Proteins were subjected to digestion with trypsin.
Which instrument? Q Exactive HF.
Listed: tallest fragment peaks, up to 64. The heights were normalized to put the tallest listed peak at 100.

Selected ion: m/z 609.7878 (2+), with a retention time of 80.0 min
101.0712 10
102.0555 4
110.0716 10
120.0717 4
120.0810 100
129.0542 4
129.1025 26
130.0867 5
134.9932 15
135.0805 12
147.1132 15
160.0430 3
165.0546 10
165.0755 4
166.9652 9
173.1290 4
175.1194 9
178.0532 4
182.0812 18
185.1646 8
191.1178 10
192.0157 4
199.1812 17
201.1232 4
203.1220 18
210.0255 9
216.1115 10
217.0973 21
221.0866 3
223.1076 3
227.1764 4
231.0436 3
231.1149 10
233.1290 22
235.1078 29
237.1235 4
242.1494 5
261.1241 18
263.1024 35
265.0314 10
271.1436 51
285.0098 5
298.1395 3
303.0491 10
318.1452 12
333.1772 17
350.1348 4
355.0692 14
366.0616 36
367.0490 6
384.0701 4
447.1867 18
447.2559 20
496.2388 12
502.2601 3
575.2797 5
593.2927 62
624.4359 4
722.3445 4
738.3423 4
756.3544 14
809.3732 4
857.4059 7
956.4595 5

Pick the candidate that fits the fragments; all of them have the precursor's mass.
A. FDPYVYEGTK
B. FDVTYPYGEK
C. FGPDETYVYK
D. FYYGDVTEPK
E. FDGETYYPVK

Answer: B
Matched b and y ions: 3 for A, 8 for B, 1 for C, 1 for D and 3 for E.

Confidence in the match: 0.99
Annotation: 147.1132 (y1), 333.1772 (y3), 496.2388 (y4), 593.2927 (y5), 756.3544 (y6), 857.4059 (y7), 956.4595 (y8), 263.1024 (b2), 129.1025 (y1-H2O), 130.0867 (y1-NH3), 575.2797 (y5-H2O), 738.3423 (y6-H2O), 235.1078 (a2), 318.1452 (internal PYG), 350.1348 (internal YGE), 447.1867 (internal PYGE), 102.0555 (E immonium), 120.0810 (F immonium)